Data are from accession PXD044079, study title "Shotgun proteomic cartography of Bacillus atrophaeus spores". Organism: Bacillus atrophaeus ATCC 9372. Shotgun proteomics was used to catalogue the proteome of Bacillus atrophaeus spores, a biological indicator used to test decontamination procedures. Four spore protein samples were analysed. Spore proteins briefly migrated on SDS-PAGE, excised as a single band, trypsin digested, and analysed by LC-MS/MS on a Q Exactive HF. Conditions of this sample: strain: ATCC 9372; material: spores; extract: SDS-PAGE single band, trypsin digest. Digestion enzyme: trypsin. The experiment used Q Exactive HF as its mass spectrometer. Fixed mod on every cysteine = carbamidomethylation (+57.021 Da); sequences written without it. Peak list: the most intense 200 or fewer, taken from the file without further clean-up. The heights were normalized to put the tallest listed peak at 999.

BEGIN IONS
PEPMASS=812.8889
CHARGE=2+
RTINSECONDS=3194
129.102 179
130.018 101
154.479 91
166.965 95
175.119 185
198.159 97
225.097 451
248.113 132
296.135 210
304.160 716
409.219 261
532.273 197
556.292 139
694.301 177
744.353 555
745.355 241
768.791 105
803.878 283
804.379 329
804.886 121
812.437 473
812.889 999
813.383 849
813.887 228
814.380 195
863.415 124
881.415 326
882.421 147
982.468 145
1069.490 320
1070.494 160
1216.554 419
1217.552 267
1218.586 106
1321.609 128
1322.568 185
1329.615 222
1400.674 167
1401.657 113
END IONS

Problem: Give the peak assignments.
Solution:
  175.119 y1
  225.097 b2
  296.135 b3
  304.160 y2
  409.219 b4
  532.273 y4
  556.292 b5
  744.353 b7
  745.355 b7+i
  803.878 prec-H2O²⁺
  804.379 prec-NH3²⁺
  804.886 prec-NH3²⁺+i
  812.889 prec²⁺
  813.383 prec²⁺+i
  813.887 prec²⁺+2i
  863.415 b8-H2O
  881.415 b8
  882.421 b8+i
  982.468 y8
  1069.490 y9
  1070.494 y9+i
  1216.554 y10
  1217.552 y10+i
  1321.609 b12
  1329.615 y11
  1400.674 y12

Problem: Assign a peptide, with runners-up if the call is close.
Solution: HSALFSTHPDLDER, very high, 99%

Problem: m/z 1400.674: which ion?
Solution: The annotation at m/z 1400.674 is y12, which stands for the last 12 residues (ALFSTHPDLDER), charge 1+.